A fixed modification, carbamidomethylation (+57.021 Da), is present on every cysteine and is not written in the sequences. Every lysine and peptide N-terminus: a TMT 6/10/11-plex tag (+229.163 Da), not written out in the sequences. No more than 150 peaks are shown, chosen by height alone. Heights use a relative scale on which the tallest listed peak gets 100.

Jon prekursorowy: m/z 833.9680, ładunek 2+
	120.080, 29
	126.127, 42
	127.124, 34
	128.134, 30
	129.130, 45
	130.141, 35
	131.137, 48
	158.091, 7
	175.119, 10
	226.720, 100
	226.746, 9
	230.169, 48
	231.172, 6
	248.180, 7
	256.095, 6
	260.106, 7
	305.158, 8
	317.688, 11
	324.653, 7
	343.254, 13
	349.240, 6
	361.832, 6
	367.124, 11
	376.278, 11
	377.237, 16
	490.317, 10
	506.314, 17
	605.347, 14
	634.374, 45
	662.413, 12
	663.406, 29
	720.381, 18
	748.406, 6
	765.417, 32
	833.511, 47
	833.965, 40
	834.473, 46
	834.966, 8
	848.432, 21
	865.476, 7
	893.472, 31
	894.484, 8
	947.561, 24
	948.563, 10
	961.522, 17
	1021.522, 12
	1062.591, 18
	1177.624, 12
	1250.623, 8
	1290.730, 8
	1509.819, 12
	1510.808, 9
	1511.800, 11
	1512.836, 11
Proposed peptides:
1. FIDDQILTLGFR (confidence 99%)
Modified residues: only the fixed ones
Calculated mass: 1665.9293 Da
Error: -4.7 ppm
Bond coverage: 7 of 11
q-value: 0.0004
Observed mass: 1665.921 Da
Stretches of unproven order: L7-F11
Marked peaks: 120.080 = imm(F) | 126.127 = reporter ion | 127.124 = reporter ion | 128.134 = reporter ion | 129.130 = reporter ion | 130.141 = reporter ion | 131.137 = reporter ion | 158.091 = y1-NH3 | 175.119 = y1 | 230.169 = tag ion | 231.172 = tag ion M+1 | 305.158 = y2-NH3 | 349.240 = a1 | 377.237 = b1 | 490.317 = b2 | 605.347 = b3 | 720.381 = b4 | 833.965 = precursor^2 | 834.473 = precursor^2 M+1 | 834.966 = precursor^2 M+2 | 848.432 = b5 | 947.561 = y8 | 948.563 = y8 M+1 | 961.522 = b6 | 1062.591 = y9 | 1177.624 = y10 | 1290.730 = y11

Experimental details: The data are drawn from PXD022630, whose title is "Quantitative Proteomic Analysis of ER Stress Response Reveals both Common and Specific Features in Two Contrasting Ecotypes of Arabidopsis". Species of origin: Arabidopsis thaliana. Conditions of this sample: material: whole seedlings. Protease: trypsin. Recorded with HCD fragmentation (instrument: Q Exactive).